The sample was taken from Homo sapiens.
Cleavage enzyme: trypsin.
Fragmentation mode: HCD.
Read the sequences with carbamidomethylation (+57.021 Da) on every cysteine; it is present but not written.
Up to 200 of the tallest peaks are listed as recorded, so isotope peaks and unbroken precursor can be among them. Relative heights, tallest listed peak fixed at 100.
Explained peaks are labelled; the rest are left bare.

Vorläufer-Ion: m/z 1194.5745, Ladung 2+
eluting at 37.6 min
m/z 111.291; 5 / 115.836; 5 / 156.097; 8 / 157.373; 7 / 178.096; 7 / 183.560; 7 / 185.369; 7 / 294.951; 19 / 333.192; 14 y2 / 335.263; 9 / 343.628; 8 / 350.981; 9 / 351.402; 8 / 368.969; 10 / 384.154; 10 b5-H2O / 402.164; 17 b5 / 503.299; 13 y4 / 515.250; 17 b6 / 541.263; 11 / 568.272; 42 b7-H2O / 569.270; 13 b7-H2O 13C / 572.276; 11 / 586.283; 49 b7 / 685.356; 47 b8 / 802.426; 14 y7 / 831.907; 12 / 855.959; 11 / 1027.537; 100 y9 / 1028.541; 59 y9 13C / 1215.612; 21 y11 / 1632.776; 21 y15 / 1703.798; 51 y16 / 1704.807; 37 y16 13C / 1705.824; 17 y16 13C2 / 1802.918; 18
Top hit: SGGEALAVANDSTSTPQNANGLWK
Probability correct: 90%
Modified residues: none; Monoisotopic mass: 2387.1353 Da; Precursor error: -0.4 ppm; Protein: Little elongation complex subunit 1 (ICE1, Q9Y2F5); Order not shown by the fragments: S1-A5, N10-T13, S14-T15, P16-Q17, N18-N20, G21-L22, W23-K24